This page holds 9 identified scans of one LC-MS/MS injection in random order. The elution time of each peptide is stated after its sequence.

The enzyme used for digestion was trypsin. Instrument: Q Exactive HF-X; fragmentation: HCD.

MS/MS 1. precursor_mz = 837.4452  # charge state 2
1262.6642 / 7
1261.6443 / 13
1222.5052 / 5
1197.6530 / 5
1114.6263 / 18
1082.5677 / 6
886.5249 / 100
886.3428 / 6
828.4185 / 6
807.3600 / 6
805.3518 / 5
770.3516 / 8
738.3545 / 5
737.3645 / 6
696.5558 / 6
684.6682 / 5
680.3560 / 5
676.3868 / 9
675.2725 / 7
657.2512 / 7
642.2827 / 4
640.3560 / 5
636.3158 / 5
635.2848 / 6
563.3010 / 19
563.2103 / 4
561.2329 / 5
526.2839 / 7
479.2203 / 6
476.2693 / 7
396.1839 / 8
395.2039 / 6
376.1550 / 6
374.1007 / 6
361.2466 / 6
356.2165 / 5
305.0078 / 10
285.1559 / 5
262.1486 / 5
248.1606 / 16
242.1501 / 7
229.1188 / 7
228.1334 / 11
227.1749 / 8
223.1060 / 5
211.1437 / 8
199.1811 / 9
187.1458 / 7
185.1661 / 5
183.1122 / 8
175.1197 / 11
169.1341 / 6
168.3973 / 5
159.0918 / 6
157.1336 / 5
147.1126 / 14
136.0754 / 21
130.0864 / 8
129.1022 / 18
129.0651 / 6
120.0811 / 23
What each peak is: 147.1126 [y1 +K], 248.1606 [y2 +T], 361.2466 [y3 +I], 476.2693 [y4 +D], 563.3010 [y5 +S], 676.3868 [y6 +L], 886.5249 [y8 +PI], 1114.6263 [y10 +DI], 228.1334 [b3 +GGL], 285.1559 [b4 +G], 675.2725 [b7 +QM[+15.9949]D], 129.1022 [y1-18], 130.0864 [y1-17], 395.2039 [b5-18], 396.1839 [b5-17], 770.3516 [b8-18], 199.1811 [int. IL-28], 211.1437 [int. IP], 227.1749 [int. IL], 229.1188 [int. DI], 376.1550 [int. M[+15.9949]DI], 526.2839 [int. PILSD]
Ranked matches: {"GGLGQM[+15.9949]DIPILSDITK": "confident"}
tR = 87.9 min

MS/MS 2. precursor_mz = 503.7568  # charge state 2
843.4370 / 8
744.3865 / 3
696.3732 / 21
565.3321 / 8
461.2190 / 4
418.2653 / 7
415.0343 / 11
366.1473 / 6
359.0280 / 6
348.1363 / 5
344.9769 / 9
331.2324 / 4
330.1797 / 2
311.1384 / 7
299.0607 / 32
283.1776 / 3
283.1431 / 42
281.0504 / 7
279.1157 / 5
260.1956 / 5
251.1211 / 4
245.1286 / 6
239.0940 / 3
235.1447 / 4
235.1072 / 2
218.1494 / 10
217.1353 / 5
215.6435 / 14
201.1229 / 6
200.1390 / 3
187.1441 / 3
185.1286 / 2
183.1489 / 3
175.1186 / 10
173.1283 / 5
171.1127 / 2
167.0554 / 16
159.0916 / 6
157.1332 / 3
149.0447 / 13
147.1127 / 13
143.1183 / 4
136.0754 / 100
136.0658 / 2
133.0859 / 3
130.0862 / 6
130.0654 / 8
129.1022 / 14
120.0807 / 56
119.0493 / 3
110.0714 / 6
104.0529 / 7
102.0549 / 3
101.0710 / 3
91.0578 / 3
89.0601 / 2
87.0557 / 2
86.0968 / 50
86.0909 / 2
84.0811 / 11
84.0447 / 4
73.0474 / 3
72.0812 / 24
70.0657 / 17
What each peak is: 147.1127 [y1 +K], 218.1494 [y2 +A], 331.2324 [y3 +I], 418.2653 [y4 +S], 565.3321 [y5 +F], 696.3732 [y6 +M], 843.4370 [y7 +F], 311.1384 [b2 +YF], 129.1022 [y1-18], 130.0862 [y1-17], 200.1390 [y2-18], 201.1229 [y2-17], 283.1431 [a2], 157.1332 [int. IA-28], 185.1286 [int. IA], 235.1072 [int. FS], 251.1211 [int. FM-28], 279.1157 [int. FM], 348.1363 [int. MFS-18], 366.1473 [int. MFS], 84.0811 [immonium K-17], 86.0968 [immonium L/I], 104.0529 [immonium M], 120.0807 [immonium F], 136.0754 [immonium Y]
Ranked matches: {"YFMFSIAK": "confident"}
tR = 74.4 min

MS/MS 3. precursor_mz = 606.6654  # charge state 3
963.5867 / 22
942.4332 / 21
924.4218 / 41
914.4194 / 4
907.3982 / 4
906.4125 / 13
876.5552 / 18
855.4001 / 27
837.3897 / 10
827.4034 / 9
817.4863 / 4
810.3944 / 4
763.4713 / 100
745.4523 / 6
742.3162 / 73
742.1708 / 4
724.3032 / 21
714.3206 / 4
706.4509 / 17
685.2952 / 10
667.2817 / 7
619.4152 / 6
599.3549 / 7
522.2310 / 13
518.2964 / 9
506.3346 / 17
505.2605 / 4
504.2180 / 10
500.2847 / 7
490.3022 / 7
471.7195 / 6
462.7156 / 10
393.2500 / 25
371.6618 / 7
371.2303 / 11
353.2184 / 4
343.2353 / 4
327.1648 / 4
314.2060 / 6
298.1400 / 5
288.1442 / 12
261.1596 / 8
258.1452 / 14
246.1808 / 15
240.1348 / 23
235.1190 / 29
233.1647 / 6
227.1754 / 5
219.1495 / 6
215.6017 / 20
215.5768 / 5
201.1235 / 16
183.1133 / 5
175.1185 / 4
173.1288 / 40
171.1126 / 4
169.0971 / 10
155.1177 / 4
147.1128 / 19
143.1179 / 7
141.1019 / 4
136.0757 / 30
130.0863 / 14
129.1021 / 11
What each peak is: 147.1128 [y1 +K], 246.1808 [y2 +V], 393.2500 [y3 +F], 506.3346 [y4 +L], 619.4152 [y5 +I], 706.4509 [y6 +S], 763.4713 [y7 +G], 876.5552 [y8 +L], 963.5867 [y9 +S], 235.1190 [b2 +HP], 522.2310 [b5 +AES], 685.2952 [b6 +Y], 742.3162 [b7 +G], 371.6618 [b7^2+], 855.4001 [b8 +L], 942.4332 [b9 +S], 471.7195 [b9^2+], 129.1021 [y1-18], 130.0863 [y1-17], 288.1442 [b3-18], 504.2180 [b5-18], 667.2817 [b6-18], 724.3032 [b7-18], 837.3897 [b8-18], 924.4218 [b9-18], 462.7156 [b9-18^2+], 714.3206 [a7], 827.4034 [a8], 141.1019 [int. PA-28], 143.1179 [int. GL-28], 169.0971 [int. PA], 171.1126 [int. GL], 173.1288 [int. LS-28], 183.1133 [int. LS-18], 201.1235 [int. LS], 227.1754 [int. IL], 233.1647 [int. LF-28], 240.1348 [int. GLS-18], 258.1452 [int. GLS], 261.1596 [int. LF], 298.1400 [int. PAE], 314.2060 [int. LSL], 371.2303 [int. GLSL], 136.0757 [immonium Y]
Ranked matches: {"HPAESYGLSLGSILFVK": "confident"}
tR = 88.1 min

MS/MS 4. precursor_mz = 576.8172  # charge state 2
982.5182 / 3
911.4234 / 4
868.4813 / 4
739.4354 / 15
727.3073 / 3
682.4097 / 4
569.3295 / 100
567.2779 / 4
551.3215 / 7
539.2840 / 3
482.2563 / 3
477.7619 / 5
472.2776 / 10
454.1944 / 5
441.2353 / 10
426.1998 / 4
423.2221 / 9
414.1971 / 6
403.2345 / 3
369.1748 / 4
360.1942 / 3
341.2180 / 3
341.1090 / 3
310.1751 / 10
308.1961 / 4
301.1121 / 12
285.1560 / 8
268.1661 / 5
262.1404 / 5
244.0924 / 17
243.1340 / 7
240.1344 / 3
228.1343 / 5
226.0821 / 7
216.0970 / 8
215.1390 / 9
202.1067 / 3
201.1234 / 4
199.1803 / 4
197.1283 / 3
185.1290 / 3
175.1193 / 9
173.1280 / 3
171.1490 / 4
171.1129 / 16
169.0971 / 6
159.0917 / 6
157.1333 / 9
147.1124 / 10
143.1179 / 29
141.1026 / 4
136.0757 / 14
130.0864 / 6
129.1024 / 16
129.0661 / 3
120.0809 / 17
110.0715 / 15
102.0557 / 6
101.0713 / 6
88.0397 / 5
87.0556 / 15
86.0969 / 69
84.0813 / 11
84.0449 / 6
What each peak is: 147.1124 [y1 +K], 262.1404 [y2 +D], 472.2776 [y4 +PL], 569.3295 [y5 +P], 682.4097 [y6 +I], 739.4354 [y7 +G], 868.4813 [y8 +E], 982.5182 [y9 +N], 171.1129 [b2 +GL], 285.1560 [b3 +N], 414.1971 [b4 +E], 129.1024 [y1-18], 130.0864 [y1-17], 551.3215 [y5-18], 454.1944 [b5-17], 567.2779 [b6-17], 143.1179 [a2], 216.0970 [int. NE-28], 226.0821 [int. NE-18], 228.1343 [int. LN], 244.0924 [int. NE], 268.1661 [int. GIP], 301.1121 [int. NEG], 308.1961 [int. IPP], 423.2221 [int. PPLD], 84.0449 [immonium E-18], 84.0813 [immonium K-17], 86.0969 [immonium L/I], 87.0556 [immonium N], 88.0397 [immonium D], 102.0557 [immonium E]
Ranked matches: {"GLNEGIPPLDK": "confident"}
tR = 56.4 min

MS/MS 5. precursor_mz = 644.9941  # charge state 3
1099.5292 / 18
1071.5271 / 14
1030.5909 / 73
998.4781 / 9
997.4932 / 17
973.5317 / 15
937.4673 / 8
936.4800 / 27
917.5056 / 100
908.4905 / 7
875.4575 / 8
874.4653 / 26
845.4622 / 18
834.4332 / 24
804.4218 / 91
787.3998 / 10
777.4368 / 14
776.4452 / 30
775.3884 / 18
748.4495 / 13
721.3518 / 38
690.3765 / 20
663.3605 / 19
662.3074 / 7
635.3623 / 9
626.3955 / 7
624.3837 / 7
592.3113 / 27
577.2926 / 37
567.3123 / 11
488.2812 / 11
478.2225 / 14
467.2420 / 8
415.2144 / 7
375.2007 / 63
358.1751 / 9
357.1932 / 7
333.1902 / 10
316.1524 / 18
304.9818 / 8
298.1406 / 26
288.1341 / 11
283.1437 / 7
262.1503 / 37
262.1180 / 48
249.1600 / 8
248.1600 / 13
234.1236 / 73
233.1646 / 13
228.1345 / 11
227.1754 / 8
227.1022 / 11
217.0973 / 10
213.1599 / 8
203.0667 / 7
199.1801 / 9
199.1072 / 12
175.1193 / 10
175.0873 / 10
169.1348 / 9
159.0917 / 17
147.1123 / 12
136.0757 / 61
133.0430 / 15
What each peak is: 147.1123 [y1 +K], 248.1600 [y2 +T], 592.3113 [y5 +GTW], 721.3518 [y6 +E], 834.4332 [y7 +L], 997.4932 [y8 +Y], 467.2420 [b3 +YFR], 234.1236 [b3^2+], 663.3605 [b5 +PV], 776.4452 [b6 +L], 936.4800 [b7 +C[+57.0215]], 1099.5292 [b8 +Y], 283.1437 [a2], 635.3623 [a5], 748.4495 [a6], 133.0430 [immonium C(cam)], 136.0757 [immonium Y], 159.0917 [immonium W]
Ranked matches: {"YFRPVLC[+57.0215]YLEGTWTK": "confident"}
tR = 84.3 min

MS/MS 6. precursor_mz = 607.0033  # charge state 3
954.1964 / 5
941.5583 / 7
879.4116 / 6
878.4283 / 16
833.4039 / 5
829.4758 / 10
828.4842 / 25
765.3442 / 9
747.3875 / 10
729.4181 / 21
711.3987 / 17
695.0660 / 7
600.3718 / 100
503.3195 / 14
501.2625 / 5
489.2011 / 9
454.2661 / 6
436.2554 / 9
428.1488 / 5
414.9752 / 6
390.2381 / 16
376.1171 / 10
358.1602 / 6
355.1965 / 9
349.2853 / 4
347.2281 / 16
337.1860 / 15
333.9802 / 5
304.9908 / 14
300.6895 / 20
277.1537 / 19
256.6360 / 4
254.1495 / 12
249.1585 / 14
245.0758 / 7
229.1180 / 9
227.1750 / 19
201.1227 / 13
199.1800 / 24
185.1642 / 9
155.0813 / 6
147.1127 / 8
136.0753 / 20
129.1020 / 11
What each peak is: 147.1127 [y1 +K], 347.2281 [y3 +TV], 600.3718 [y6 +PGV], 300.6895 [y6^2+], 729.4181 [y7 +E], 828.4842 [y8 +V], 941.5583 [y9 +I], 227.1750 [b2 +LL], 390.2381 [b3 +Y], 503.3195 [b4 +L], 878.4283 [b7 +MDE], 129.1020 [y1-18], 711.3987 [y7-18], 199.1800 [a2], 155.0813 [int. PG], 201.1227 [int. VT], 229.1180 [int. VE], 245.0758 [int. DE], 249.1585 [int. LY-28], 254.1495 [int. PGV], 277.1537 [int. LY], 355.1965 [int. PGVT], 358.1602 [int. DEI], 376.1171 [int. MDE], 454.2661 [int. PGVTV], 489.2011 [int. LMDE], 136.0753 [immonium Y]
Ranked matches: {"LLYLMDEIVEPGVTVK": "confident"}
tR = 90.3 min

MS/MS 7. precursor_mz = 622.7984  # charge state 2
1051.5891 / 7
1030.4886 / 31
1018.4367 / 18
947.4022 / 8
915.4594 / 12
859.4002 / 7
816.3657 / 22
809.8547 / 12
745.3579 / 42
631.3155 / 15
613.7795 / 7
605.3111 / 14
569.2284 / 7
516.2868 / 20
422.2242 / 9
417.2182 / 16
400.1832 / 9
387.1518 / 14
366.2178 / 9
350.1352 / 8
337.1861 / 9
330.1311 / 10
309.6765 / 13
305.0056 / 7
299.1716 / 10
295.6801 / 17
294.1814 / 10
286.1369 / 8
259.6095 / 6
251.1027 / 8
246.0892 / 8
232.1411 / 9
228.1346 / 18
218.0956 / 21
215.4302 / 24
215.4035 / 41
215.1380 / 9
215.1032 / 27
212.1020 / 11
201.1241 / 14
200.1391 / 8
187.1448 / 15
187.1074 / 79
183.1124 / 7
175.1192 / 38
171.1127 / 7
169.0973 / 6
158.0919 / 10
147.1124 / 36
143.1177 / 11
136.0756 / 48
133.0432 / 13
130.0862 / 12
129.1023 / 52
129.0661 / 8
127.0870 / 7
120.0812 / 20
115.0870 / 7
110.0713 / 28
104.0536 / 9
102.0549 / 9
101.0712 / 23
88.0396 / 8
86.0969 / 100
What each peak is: 175.1192 [y1 +R], 232.1411 [y2 +G], 417.2182 [y4 +NA], 516.2868 [y5 +V], 631.3155 [y6 +D], 745.3579 [y7 +N], 915.4594 [y9 +GL], 1030.4886 [y10 +D], 215.1032 [b2 +DV], 330.1311 [b3 +D], 387.1518 [b4 +G], 158.0919 [y1-17], 88.0396 [a1], 187.1074 [a2], 613.7795 [p-18^2+], 286.1369 [int. DGL], 400.1832 [int. DGLN], 86.0969 [immonium L/I]
Ranked matches: {"DVDGLNDVNAGR": "confident"}
tR = 41.7 min

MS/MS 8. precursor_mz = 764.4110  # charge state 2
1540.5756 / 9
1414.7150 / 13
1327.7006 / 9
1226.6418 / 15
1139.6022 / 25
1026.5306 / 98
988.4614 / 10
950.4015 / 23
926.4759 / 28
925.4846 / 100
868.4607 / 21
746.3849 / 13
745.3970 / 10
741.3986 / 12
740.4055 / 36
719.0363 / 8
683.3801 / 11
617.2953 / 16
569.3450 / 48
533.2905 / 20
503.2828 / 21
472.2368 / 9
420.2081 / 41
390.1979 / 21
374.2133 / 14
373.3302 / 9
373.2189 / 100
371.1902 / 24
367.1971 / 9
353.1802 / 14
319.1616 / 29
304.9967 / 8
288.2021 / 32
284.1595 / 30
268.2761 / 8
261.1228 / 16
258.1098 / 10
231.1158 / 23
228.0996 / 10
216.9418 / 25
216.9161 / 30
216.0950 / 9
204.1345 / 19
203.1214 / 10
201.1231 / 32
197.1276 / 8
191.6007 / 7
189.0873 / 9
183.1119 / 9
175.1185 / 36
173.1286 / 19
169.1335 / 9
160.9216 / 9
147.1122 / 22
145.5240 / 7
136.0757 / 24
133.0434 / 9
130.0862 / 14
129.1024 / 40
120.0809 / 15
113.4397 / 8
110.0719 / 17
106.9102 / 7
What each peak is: 175.1185 [y1 +R], 373.2189 [y3 +PT], 569.3450 [y5 +PV], 683.3801 [y6 +N], 740.4055 [y7 +G], 868.4607 [y8 +Q], 925.4846 [y9 +G], 1026.5306 [y10 +T], 1139.6022 [y11 +L], 1226.6418 [y12 +S], 1327.7006 [y13 +T], 1414.7150 [y14 +S], 201.1231 [b2 +IS], 183.1119 [b2-18], 284.1595 [b3-18], 371.1902 [b4-18], 173.1286 [a2], 169.1335 [int. PV-28], 189.0873 [int. ST], 197.1276 [int. PV]
Ranked matches: {"ISTSLTGQGNPVPTR": "confident"}
tR = 47.9 min

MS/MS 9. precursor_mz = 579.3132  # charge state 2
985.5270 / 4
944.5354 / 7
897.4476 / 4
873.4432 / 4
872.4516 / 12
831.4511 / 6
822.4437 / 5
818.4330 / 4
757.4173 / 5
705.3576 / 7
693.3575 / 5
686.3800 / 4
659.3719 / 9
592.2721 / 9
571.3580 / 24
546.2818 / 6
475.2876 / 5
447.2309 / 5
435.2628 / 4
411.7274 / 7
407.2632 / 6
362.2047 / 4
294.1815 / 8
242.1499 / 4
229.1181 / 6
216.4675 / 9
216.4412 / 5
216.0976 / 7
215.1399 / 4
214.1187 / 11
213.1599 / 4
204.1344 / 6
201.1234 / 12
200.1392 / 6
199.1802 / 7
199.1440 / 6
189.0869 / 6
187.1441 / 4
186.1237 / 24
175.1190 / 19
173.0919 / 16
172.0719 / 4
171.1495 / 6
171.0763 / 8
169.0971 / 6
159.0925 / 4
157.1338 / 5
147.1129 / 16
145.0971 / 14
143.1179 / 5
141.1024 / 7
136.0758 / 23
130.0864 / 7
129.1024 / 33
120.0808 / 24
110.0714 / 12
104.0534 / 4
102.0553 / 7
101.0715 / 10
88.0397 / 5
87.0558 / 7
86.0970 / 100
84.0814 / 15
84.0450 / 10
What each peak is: 175.1190 [y1 +R], 571.3580 [y5], 686.3800 [y6 +D], 757.4173 [y7 +A], 872.4516 [y8 +D], 985.5270 [y9 +I], 173.0919 [b2 +TA], 145.0971 [a2], 86.0970 [immonium L/I], 88.0397 [immonium D]
Ranked matches: {"TAIDADPISVR": "confident"}
tR = 52.9 min